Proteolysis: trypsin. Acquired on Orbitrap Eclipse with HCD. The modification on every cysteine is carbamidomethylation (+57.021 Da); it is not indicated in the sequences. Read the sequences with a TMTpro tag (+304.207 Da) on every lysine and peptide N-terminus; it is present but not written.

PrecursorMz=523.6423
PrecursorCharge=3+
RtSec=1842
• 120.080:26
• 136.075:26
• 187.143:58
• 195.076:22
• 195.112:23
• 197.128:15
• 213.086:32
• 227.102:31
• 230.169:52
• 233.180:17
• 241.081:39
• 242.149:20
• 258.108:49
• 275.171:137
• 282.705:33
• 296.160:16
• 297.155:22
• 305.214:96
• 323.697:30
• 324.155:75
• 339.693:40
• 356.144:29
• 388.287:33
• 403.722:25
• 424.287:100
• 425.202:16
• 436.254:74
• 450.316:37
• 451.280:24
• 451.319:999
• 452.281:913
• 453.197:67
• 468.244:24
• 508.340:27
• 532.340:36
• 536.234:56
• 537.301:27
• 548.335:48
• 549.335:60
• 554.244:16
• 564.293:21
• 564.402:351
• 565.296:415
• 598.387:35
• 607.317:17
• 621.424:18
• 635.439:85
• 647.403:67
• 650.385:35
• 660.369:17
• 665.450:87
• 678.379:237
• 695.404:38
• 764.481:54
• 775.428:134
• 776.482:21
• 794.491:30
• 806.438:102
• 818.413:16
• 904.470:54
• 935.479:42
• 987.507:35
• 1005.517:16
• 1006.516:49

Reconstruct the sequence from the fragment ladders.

The 3+ precursor ion, m/z 523.6423, has neutral mass 1567.905 Da.

y ladder, starting at 19.018 for water plus a proton, read from the C-terminus:
y1 451.319: +432.301 = K(+304.21)
y2 564.402: +113.083 = L/I
y3 665.450: +101.048 = T
y4 794.491: +129.041 = E
The gap from the last y ion to the whole peptide (MH+) is 774.42, which corresponds to an unassigned stretch

Starting from a proton (1.007), the b series reads from the N-terminus:
b1 452.281: +451.274 = F with the terminal +304.21
b2 549.335: +97.054 = P
b4 775.428: +226.093 = a gap, perhaps E + P
b5 904.470: +129.042 = E
b6 1005.517: +101.047 = T
The last b ion falls 545.38 short of MH+ minus water, which corresponds to a gap, perhaps K(+304.21) + L/I

Together the steps give FP<gap 226.093>ETLK, with each open stretch written as its mass. L stands for leucine or isoleucine, which have the same mass.

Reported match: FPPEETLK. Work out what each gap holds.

The gap of 226.093 is PE, calculated 226.095.
The whole peptide comes to 1567.911 Da, against 1567.905 measured.

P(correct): 0.99
Identified fragments: 451.319 -> y1, 564.402 -> y2, 282.705 -> y2²⁺, 665.450 -> y3, 794.491 -> y4, 452.281 -> b1, 549.335 -> b2, 775.428 -> b4, 904.470 -> b5, 1005.517 -> b6, 776.482 -> y4-H2O, 987.507 -> b6-H2O, 424.287 -> a1, 195.112 -> int(PP), 227.102 -> int(PE), 324.155 -> int(PPE), 356.144 -> int(PEE), 453.197 -> int(PPEE), 554.244 -> int(PPEET), 120.080 -> Imm-F, 305.214 -> intact tag